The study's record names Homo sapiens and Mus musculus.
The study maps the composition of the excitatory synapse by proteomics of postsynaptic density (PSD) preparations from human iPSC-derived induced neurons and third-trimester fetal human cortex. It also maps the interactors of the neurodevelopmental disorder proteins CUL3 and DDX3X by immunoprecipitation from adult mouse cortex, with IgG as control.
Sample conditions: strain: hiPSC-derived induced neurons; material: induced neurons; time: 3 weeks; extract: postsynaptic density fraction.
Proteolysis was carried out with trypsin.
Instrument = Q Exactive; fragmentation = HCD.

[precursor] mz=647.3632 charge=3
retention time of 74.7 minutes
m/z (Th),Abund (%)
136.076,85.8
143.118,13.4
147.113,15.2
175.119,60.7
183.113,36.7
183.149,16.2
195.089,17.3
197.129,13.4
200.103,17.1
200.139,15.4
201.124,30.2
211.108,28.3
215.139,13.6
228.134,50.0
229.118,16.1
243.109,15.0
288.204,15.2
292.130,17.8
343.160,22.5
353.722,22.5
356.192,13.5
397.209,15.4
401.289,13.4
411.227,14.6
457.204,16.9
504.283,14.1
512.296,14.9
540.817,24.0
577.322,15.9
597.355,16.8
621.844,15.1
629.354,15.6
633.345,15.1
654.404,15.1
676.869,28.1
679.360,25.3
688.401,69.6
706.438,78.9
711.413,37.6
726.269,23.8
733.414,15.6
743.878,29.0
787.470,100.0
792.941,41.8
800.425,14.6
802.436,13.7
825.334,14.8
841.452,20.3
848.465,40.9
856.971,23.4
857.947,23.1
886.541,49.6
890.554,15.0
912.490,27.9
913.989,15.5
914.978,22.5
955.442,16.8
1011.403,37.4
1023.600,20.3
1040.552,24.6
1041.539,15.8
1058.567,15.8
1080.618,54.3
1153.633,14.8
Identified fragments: 175.119 is y1, 288.204 is y2, 401.289 is y3, 688.401 is y6, 787.470 is y7, 886.541 is y8, 1023.600 is y9, 512.296 is y9(2+), 1080.618 is y10, 540.817 is y10(2+), 597.355 is y11(2+), 711.413 is y13(2+), 792.941 is y14(2+), 856.971 is y15(2+), 913.989 is y16(2+), 228.134 is b2, 356.192 is b3, 848.465 is y15-NH3(2+), 211.108 is b2-NH3, 200.139 is a2, 195.089 is int. GH, 201.124 is int. DL-CO, 229.118 is int. DL, 243.109 is int. NQ, 292.130 is int. QY, 136.076 is immonium Y
Possible identities: {"LNQYDLLGHVVGTEIIR": "99%"}
Elemental formula: C87H142N24O26; Precursor error: +7.8 ppm; Explained intensity: 53%; Bond coverage: 13 of 16; Measured neutral mass: 1939.068 Da; Residues whose order the peaks leave open: D5-L6, G12-E14
Further peaks fit a co-eluting peptide: SNHEEEVADLLAQIQASHITVER, charge 4, m/z 648.08; its peaks: 726.269 is b6, 825.334 is b7, 841.452 is y7, 912.490 is y8, 1011.403 is b9, 1040.552 is y9, 1153.633 is y10